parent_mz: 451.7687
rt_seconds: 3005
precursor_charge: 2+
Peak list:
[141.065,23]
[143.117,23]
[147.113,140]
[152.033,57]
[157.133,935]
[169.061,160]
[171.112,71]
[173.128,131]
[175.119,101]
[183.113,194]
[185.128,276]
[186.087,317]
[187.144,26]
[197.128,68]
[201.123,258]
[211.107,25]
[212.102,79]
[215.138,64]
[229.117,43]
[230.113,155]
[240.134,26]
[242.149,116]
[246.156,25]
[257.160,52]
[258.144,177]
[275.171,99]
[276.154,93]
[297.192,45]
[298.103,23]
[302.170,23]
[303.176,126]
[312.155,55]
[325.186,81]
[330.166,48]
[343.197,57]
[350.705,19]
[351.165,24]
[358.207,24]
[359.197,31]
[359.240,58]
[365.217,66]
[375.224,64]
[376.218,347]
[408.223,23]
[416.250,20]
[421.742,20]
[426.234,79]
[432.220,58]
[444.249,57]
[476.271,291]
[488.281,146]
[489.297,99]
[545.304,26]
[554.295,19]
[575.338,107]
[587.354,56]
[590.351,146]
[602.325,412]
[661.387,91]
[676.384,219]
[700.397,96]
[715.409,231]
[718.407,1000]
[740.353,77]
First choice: ALGATITQK
Reliability: 99%
Modified residues: none
Elemental formula: C39H71N11O13
Theoretical neutral mass: 901.5233 Da
Error: -0.5 ppm
Matched intensity: 53%
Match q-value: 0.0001
Protein match: UDP-N-acetylglucosamine 1-carboxyvinyltransferase (murA, Q6MRK7)
Species: Bdellovibrio bacteriovorus
Precursor neutral mass: 901.523 Da
Order not fixed by the main ion series: none
Ions assigned: 143.117 (int(LG-CO)); 147.113 (y1); 157.133 (a2); 171.112 (int(LG)); 185.128 (b2); 187.144 (int(TI-CO)); 197.128 (int(TI-H2O)); 212.102 (int(TQ-H2O)); 215.138 (int(TI)); 230.113 (int(TQ)); 242.149 (b3); 257.160 (y2-H2O); 258.144 (y2-NH3); 275.171 (y2); 325.186 (int(ITQ-H2O)); 343.197 (int(ITQ)); 350.705 (y7-H2O^2); 358.207 (y3-H2O); 376.218 (y3); 416.250 (y8^2); 489.297 (y4); 590.351 (y5); 661.387 (y6); 700.397 (y7-H2O); 718.407 (y7)

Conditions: The sample: organism: Bdellovibrio bacteriovorus; material: cells; extract: whole cell extract; method: Q Exactive, HCD, 120 min gradient. Digestion of the proteins employed trypsin. Fragmentation was carried out by HCD.